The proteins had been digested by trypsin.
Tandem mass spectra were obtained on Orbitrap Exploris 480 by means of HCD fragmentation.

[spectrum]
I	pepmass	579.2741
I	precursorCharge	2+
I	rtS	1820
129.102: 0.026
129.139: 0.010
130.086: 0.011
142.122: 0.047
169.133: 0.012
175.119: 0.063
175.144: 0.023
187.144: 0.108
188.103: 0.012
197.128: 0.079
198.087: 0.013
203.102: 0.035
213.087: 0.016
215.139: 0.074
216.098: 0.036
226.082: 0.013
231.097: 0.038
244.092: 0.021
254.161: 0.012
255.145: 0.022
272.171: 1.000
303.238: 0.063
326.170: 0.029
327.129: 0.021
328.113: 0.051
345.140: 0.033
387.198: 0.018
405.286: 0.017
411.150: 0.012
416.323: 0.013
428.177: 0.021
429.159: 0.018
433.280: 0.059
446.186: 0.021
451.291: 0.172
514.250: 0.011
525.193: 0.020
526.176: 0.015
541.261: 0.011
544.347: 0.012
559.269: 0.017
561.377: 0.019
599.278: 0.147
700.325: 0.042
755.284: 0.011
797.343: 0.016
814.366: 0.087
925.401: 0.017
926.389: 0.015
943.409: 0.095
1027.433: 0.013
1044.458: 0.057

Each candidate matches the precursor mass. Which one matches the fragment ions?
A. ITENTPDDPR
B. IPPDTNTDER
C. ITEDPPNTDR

Result: A, ITENTPDDPR. A count of matched b and y ions gives 10 for A, 2 for B and 5 for C.

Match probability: 99%
What each peak is: 175.12: y1+ | 187.14: a2+ | 188.10: int(NT-CO) | 197.13: b2-H2O+ | 198.09: int(NT-H2O) | 203.10: int(TE-CO) | 213.09: int(PD) | 215.14: b2+ | 216.10: int(NT) | 226.08: int(EN-H2O) | 231.10: int(TE) | 244.09: int(EN) | 254.16: y2-H2O+ | 255.15: y2-NH3+ | 272.17: y2+ | 326.17: b3-H2O+ | 327.13: int(TEN-H2O) | 328.11: int(PDD) | 345.14: int(TEN) | 387.20: y3+ | 428.18: int(NTPD) | 429.16: int(TPDD) | 446.19: int(TENT) | 541.26: b5-H2O+ | 559.27: b5+ | 599.28: y5+ | 700.33: y6+ | 797.34: y7-NH3+ | 814.37: y7+ | 925.40: y8-H2O+ | 926.39: y8-NH3+ | 943.41: y8+ | 1027.43: y9-NH3+ | 1044.46: y9+